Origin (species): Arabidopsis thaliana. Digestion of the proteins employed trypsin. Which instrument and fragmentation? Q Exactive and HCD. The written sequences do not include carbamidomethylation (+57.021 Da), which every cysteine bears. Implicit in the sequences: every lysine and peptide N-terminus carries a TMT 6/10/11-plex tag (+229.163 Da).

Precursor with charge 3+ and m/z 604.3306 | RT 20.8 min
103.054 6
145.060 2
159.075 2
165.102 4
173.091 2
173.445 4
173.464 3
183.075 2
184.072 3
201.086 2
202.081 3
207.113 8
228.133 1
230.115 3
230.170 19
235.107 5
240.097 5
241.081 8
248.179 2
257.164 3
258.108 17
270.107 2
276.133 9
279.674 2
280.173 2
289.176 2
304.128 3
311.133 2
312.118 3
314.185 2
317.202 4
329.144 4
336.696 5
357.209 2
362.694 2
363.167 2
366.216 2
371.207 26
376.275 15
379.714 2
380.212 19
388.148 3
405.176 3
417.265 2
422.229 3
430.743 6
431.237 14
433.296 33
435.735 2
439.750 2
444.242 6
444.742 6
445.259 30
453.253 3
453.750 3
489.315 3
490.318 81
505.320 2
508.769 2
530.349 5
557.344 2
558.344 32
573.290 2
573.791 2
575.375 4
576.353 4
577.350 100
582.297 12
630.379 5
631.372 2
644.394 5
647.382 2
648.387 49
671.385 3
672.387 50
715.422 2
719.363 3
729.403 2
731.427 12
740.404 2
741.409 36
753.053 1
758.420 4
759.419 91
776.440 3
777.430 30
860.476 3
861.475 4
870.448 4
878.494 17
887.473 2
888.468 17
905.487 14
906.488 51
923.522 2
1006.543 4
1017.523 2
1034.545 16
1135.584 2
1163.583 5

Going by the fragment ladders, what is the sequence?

Precursor m/z 604.3306 at 3+ works out to 1809.970 Da neutral mass.

The y series goes from the C-terminus, and its starting value is water plus a proton (19.018):
y1 376.275: +357.257 = K(+229.16)
y2 433.296: +57.021 = G
y3 490.318: +57.022 = G
y4 577.350: +87.032 = S
y5 648.387: +71.037 = A
y6 777.430: +129.043 = E
y7 905.487: +128.057 = Q
Gap from the last y ion to MH+: 905.49 = a gap of unknown composition

b series, read from the N-terminus, starting from a proton (1.007):
b1 317.202: +316.195 = S with the terminal +229.16
b2 445.259: +128.057 = Q
b3 558.344: +113.085 = L/I
b4 672.387: +114.043 = N
b5 759.419: +87.032 = S
b6 906.488: +147.069 = F
b7 1034.545: +128.057 = Q
b8 1163.583: +129.038 = E

The matched sequence, SQLNSFQEASGGK, has a theoretical mass of 1809.963 Da. The mass differences alone cannot distinguish L from I.

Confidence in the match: high
Labelled peaks: internal-SG at 145.060, internal-AS at 159.075, internal-EA-CO at 173.091, internal-EA-H2O at 183.075, internal-NS-H2O at 184.072, internal-EA at 201.086, internal-NS at 202.081, internal-SF-CO at 207.113, internal-LN at 228.133, internal-QE-CO at 230.115, cleaved tag at 230.170, internal-SF at 235.107, internal-QE-H2O at 240.097, internal-QE at 258.108, internal-FQ at 276.133, y4-H2O^2 at 280.173, y4^2 at 289.176, internal-QEA-H2O at 311.133, b1 at 317.202, internal-QEA at 329.144, internal-SFQ at 363.167, y1 at 376.275, y6-H2O^2 at 380.212, internal-FQE at 405.176, a2 at 417.265, y2 at 433.296, y7-H2O^2 at 444.242, y7-H2O^2 M+1 at 444.742, b2 at 445.259, y3 at 490.318, a3 at 530.349, b3 at 558.344, y4 at 577.350, y5-H2O at 630.379, a4 at 644.394, y5 at 648.387, b4 at 672.387, a5 at 731.427, b5-H2O at 741.409, b5 at 759.419, y6 at 777.430, a6 at 878.494, y7-H2O at 887.473, b6-H2O at 888.468, y7 at 905.487, b6 at 906.488, b7-NH3 at 1017.523, b7 at 1034.545, b8 at 1163.583